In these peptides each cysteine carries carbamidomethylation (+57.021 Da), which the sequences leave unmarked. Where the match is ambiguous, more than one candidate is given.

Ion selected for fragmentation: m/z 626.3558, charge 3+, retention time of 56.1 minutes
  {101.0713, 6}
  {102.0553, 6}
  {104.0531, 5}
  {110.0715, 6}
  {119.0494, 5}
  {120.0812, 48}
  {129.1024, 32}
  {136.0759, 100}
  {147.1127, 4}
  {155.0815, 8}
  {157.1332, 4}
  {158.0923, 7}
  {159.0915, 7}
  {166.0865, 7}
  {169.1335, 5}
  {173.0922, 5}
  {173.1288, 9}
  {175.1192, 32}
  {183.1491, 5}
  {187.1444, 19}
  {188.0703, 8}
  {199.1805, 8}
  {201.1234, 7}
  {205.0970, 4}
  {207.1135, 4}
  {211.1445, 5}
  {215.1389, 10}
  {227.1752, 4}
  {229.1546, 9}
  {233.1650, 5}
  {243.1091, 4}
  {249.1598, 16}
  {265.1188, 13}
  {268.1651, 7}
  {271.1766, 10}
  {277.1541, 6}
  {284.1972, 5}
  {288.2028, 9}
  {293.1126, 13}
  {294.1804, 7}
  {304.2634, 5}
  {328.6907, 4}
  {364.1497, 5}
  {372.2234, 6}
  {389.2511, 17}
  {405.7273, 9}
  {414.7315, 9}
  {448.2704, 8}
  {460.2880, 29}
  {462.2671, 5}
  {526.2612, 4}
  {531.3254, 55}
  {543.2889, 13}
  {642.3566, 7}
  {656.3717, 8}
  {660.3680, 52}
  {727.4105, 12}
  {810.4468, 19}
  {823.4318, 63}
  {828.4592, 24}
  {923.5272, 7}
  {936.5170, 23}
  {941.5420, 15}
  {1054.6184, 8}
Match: KTANQLATILYEAATLR [secure, 99%]
Precursor error: +2.0 ppm | Share of listed intensity explained: 76% | Observed mass: 1876.046 Da | Order not shown by the fragments: K1-Q5
Ions assigned: imm. Q 101.0713, imm. E 102.0553, imm. Y 136.0759, internal TA-H2O 155.0815, y1-NH3 158.0923, internal TA 173.0922, y1 175.1192, internal TI-CO 187.1444, internal IL-CO 199.1805, internal TI 215.1389, internal IL 227.1752, internal NQ 243.1091, internal LY-CO 249.1598, internal YE-CO 265.1188, y2-NH3 271.1766, internal LY 277.1541, y2 288.2028, internal YE 293.1126, b6^2 328.6907, internal YEA 364.1497, y3-NH3 372.2234, y3 389.2511, b8-H2O^2 405.7273, b8^2 414.7315, y4 460.2880, b9-H2O^2 462.2671, b5-NH3 526.2612, y5 531.3254, b5 543.2889, y6-H2O 642.3566, b6 656.3717, y6 660.3680, b7 727.4105, b8-H2O 810.4468, y7 823.4318, b8 828.4592, b9-H2O 923.5272, y8 936.5170, b9 941.5420, b10 1054.6184

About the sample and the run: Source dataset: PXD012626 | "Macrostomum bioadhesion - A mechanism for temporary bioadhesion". The sample is from Macrostomum lignano. Conditions of this sample: strain: DV1. The peptides result from digestion with trypsin. Spectra from Q Exactive, fragmentation method HCD.